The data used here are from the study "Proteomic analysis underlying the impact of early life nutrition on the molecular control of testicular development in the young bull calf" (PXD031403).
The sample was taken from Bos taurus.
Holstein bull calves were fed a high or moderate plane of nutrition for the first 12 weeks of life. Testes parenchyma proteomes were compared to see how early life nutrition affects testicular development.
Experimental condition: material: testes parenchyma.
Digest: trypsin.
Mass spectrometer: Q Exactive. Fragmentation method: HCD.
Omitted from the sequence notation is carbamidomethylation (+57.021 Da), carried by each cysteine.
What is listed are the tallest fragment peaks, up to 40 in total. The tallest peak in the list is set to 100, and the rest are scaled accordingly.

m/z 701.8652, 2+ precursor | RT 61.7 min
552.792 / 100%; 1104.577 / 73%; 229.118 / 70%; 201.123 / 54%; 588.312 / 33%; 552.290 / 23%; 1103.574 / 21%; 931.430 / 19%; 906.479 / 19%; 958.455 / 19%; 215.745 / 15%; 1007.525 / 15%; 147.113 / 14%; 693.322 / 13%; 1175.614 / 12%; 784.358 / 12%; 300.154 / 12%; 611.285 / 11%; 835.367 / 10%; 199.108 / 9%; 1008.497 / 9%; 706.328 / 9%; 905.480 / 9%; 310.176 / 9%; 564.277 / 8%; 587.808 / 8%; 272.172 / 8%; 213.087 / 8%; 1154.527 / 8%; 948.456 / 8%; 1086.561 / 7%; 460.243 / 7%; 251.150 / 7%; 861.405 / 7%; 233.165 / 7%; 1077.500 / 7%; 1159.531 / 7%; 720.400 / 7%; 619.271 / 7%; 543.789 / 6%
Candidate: DLAPTWEDLSKK (0.90)
Modifications: none
Share of listed intensity explained: 30%
Backbone bonds with an ion: 4 of 11
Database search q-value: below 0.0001
Neutral mass: 1401.716 Da
Order taken from the database: D1-L2, P4-T5, W6-K11
Ions assigned: 147.11 = y1, 905.48 = y7, 1103.57 = y9, 552.29 = y9²⁺, 587.81 = y10²⁺, 229.12 = b2, 300.15 = b3, 201.12 = a2